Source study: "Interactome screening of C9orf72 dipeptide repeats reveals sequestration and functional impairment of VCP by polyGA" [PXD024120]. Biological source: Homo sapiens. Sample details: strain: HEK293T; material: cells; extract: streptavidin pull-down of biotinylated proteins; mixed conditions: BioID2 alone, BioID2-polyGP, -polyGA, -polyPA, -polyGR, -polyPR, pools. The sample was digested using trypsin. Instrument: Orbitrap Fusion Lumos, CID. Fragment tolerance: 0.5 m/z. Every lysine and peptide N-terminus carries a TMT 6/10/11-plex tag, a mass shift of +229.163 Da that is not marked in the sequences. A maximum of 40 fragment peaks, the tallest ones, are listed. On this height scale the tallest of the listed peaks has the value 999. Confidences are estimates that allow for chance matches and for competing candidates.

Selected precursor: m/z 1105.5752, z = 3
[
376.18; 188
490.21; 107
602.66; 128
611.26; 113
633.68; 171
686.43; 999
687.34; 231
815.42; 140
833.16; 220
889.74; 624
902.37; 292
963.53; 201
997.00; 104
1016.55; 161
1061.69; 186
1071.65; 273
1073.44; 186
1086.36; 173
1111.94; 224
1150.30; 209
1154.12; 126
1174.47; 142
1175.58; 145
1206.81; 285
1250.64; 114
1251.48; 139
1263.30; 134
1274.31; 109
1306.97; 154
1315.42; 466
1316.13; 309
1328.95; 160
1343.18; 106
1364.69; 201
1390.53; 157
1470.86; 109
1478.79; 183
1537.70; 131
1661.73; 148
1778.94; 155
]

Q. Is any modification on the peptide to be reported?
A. No modification to report.

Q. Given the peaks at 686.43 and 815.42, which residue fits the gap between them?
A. The match is glutamate (E): gap 128.99, residue mass 129.04.

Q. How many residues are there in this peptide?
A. It has 25 residues.

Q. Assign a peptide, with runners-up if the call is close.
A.
  VHNESILDQVWNIFSEASNSEPVNK - 99%

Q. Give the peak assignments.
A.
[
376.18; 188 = y1
490.21; 107 = y2
602.66; 128 = unknown
611.26; 113 = unknown
633.68; 171 = b9²⁺
686.43; 999 = y4
687.34; 231 = y4 isotope
815.42; 140 = y5
833.16; 220 = b12²⁺
889.74; 624 = b13²⁺
902.37; 292 = y6
963.53; 201 = unknown
997.00; 104 = unknown
1016.55; 161 = y7
1061.69; 186 = unknown
1071.65; 273 = unknown
1073.44; 186 = unknown
1086.36; 173 = y8-NH3
1111.94; 224 = unknown
1150.30; 209 = b18²⁺
1154.12; 126 = unknown
1174.47; 142 = y9
1175.58; 145 = unknown
1206.81; 285 = unknown
1250.64; 114 = b20²⁺
1251.48; 139 = unknown
1263.30; 134 = unknown
1274.31; 109 = unknown
1306.97; 154 = unknown
1315.42; 466 = b21²⁺
1316.13; 309 = unknown
1328.95; 160 = unknown
1343.18; 106 = unknown
1364.69; 201 = b10
1390.53; 157 = y11
1470.86; 109 = unknown
1478.79; 183 = unknown
1537.70; 131 = y12
1661.73; 148 = unknown
1778.94; 155 = unknown
]

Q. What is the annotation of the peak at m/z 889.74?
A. The identity of the m/z 889.74 peak is b13²⁺: the first 13 residues (VHNESILDQVWNI), charge 2+.

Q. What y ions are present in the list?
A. y1, y2, y4, y5, y6, y7, y9, y11 and y12.